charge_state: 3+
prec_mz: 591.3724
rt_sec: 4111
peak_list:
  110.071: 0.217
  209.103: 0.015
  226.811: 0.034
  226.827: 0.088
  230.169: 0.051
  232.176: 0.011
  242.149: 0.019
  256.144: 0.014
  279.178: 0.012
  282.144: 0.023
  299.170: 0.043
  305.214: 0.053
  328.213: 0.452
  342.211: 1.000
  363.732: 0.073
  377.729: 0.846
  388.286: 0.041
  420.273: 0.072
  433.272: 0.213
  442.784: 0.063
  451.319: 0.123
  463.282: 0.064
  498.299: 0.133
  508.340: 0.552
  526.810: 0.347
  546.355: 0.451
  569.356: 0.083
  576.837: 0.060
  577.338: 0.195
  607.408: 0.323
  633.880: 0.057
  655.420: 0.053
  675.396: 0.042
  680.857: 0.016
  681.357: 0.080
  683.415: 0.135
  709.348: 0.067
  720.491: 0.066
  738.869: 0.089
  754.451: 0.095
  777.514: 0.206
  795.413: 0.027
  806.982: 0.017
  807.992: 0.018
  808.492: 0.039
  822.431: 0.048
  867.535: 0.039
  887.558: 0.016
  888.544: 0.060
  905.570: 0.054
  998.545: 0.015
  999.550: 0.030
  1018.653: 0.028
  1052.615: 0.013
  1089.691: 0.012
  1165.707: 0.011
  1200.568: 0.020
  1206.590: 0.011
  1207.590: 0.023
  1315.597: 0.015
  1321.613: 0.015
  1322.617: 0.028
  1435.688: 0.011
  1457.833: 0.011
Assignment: (+304.21)-QLHALQGLVGK(+304.21) (confidence 99%)
Molecular formula: C68[13C]14H140N18[15N]4O20
Precursor error: -0.7 ppm
Backbone bonds with an ion: 10 of 10
Neutral mass: 1771.095 Da
What each peak is: {"imm. H": 110.071, "HA internal": 209.103, "LQ internal": 242.149, "LQG internal": 299.170, "cleaved tag": 305.214, "b3^2+": 342.211, "b4^2+": 377.729, "b1": 433.272, "y1": 451.319, "b6^2+": 498.299, "y2": 508.340, "b7^2+": 526.810, "b2": 546.355, "y3": 607.408, "a3": 655.420, "b3": 683.415, "y4": 720.491, "b4": 754.451, "y5": 777.514, "b5": 867.535, "y6-NH3": 888.544, "y6": 905.570, "y7": 1018.653, "b7": 1052.615, "y8": 1089.691, "b8": 1165.707}

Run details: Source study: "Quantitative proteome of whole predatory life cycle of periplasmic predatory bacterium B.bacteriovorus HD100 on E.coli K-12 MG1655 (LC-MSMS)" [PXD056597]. Origin (species): Bdellovibrio bacteriovorus HD100. Sample conditions: strain: HD100 and K-12 MG1655; material: cell pellet; genotype: wild type; medium: Ca/HEPES buffer. The digestion used trypsin. Spectra were acquired on Orbitrap Fusion Lumos.